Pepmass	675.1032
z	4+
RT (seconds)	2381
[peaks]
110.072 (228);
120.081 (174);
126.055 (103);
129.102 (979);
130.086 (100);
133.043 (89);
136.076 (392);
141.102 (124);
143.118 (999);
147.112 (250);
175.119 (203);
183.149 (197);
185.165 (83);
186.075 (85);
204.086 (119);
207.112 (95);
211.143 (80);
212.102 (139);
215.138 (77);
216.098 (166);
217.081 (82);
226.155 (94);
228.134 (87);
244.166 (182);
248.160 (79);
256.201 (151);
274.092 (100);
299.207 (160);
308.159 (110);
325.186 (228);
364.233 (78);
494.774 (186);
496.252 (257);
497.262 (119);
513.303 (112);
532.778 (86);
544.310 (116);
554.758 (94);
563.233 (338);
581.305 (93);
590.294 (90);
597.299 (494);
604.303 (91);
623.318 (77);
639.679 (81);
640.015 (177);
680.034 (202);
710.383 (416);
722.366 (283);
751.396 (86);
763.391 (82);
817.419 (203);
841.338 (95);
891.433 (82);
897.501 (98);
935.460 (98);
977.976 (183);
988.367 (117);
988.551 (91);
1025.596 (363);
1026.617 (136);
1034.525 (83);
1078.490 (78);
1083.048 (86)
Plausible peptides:
- IK[Carbamidomethyl]YAPISGGDHAEVDVPKSQQATTK	35%
- [Carbamidomethyl]-IKYAPISGGDHAEVDVPKSQQATTK	30%
Precursor neutral mass: 2696.384 Da
Peak identities for the leading candidate:
* 147.112 = y1
* 248.160 = y2
* 763.391 = y7
* 988.551 = y9
* 494.774 = y9^2+
* 544.310 = y10^2+
* 751.396 = y14^2+
* 604.303 = y17^3+
* 623.318 = y18^3+
* 977.976 = y19^2+
* 1034.525 = y20^2+
* 1083.048 = y21^2+
* 722.366 = y21^3+
* 299.207 = b2
* 817.419 = b23^3+
* 129.102 = y1-H2O
* 130.086 = y1-NH3
* 141.102 = b2-H2O^2+
* 590.294 = b11-NH3^2+
* 110.072 = imm. H
* 136.076 = imm. Y

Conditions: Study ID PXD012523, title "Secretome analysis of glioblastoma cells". Sampled organism(s): Homo sapiens. Conditions of this sample: strain: LN308 glioblastoma cell line; material: conditioned medium (secretome); medium: serum-free DMEM; extract: ethanol-precipitated proteins, tryptic digest. For digestion, trypsin was used. Precursors were fragmented using HCD; instrument: Q Exactive.